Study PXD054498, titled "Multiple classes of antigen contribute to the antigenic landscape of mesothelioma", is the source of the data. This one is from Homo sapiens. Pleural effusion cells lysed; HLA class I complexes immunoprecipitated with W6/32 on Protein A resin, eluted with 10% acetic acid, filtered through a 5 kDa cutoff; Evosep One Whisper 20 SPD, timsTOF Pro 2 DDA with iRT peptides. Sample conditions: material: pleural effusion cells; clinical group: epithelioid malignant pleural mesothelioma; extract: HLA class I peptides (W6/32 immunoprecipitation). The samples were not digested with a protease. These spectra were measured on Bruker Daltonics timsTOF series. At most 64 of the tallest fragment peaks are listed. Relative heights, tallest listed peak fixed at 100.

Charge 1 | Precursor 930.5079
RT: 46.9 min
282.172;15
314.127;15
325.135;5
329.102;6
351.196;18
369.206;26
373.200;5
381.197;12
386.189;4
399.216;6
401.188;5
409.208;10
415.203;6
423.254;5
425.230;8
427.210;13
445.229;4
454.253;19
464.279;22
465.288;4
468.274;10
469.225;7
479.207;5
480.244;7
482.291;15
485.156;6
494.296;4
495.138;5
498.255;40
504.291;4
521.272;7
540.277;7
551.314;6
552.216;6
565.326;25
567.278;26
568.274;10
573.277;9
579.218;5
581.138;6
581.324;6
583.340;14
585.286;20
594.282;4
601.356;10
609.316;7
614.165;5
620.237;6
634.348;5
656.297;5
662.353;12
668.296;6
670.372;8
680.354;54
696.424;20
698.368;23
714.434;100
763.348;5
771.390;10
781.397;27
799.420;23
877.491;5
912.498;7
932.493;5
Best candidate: SEPLASLTL
Match probability: 0.99
PTMs: none
Calculated mass: 929.5070 Da
Precursor mass error: -6.8 ppm
Intensity explained: 59%
Cleavages seen: 7 of 8
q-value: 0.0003
Protein's organism: Homo sapiens
Assignments:
282.172;15 (n/a)
314.127;15 (b3)
325.135;5 (n/a)
329.102;6 (n/a)
351.196;18 (n/a)
369.206;26 (internal PLAS)
373.200;5 (internal ASLT)
381.197;12 (n/a)
386.189;4 (n/a)
399.216;6 (a4)
401.188;5 (n/a)
409.208;10 (b4-H2O)
415.203;6 (n/a)
423.254;5 (n/a)
425.230;8 (n/a)
427.210;13 (b4)
445.229;4 (n/a)
454.253;19 (n/a)
464.279;22 (n/a)
465.288;4 (n/a)
468.274;10 (n/a)
469.225;7 (n/a)
479.207;5 (n/a)
480.244;7 (b5-H2O)
482.291;15 (internal PLASL)
485.156;6 (n/a)
494.296;4 (n/a)
495.138;5 (n/a)
498.255;40 (b5)
504.291;4 (y5)
521.272;7 (n/a)
540.277;7 (n/a)
551.314;6 (n/a)
552.216;6 (n/a)
565.326;25 (n/a)
567.278;26 (b6-H2O)
568.274;10 (b6-H2O isotope)
573.277;9 (n/a)
579.218;5 (n/a)
581.138;6 (n/a)
581.324;6 (n/a)
583.340;14 (internal PLASLT)
585.286;20 (b6)
594.282;4 (n/a)
601.356;10 (n/a)
609.316;7 (n/a)
614.165;5 (n/a)
620.237;6 (n/a)
634.348;5 (n/a)
656.297;5 (n/a)
662.353;12 (n/a)
668.296;6 (n/a)
670.372;8 (a7)
680.354;54 (b7-H2O)
696.424;20 (y7-H2O)
698.368;23 (b7)
714.434;100 (y7)
763.348;5 (n/a)
771.390;10 (n/a)
781.397;27 (b8-H2O)
799.420;23 (b8)
877.491;5 (n/a)
912.498;7 (parent-H2O)
932.493;5 (n/a)